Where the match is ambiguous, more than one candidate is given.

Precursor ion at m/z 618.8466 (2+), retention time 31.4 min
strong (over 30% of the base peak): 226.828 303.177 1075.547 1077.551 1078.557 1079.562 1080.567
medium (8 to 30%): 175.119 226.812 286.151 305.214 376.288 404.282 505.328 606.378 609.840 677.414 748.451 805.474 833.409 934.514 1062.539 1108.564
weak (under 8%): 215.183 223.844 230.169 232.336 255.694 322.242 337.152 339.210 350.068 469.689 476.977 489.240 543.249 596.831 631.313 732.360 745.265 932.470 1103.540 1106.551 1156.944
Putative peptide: [TMTpro]-VTTAAGEQR
Confidence: 99%
Modifications: a TMTpro tag on the N-terminus
Formula: C45[13C]7H90N14[15N]2O18
Theoretical neutral mass: 1235.6795 Da
Precursor mass error: -0.7 ppm
Organism: Bdellovibrio bacteriovorus
Neutral mass: 1235.679 Da
Peaks accounted for:
175.119 → y1
286.151 → y2-NH3
303.177 → y2
305.214 → intact tag
376.288 → a1
404.282 → b1
489.240 → y4
505.328 → b2
543.249 → y5-NH3
606.378 → b3
609.840 → precursor-H2O²⁺
631.313 → y6
677.414 → b4
732.360 → y7
748.451 → b5
805.474 → b6
833.409 → y8
934.514 → b7

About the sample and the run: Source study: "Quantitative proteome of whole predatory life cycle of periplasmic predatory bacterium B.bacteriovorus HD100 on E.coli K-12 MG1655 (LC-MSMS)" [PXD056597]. Organism(s): Bdellovibrio bacteriovorus HD100. Cell pellets boiled in SDS/DTT, SP3 cleanup, trypsin digestion, TMTpro 18-plex labelling with pooled reference, high-pH reversed-phase prefractionation into 9 pools, nano-LC C18 DDA on Orbitrap with HCD. Sample details: strain: HD100 and K-12 MG1655; material: cell pellet; genotype: wild type; medium: Ca/HEPES buffer. Digestion of the proteins employed trypsin. Spectra from Orbitrap Fusion Lumos.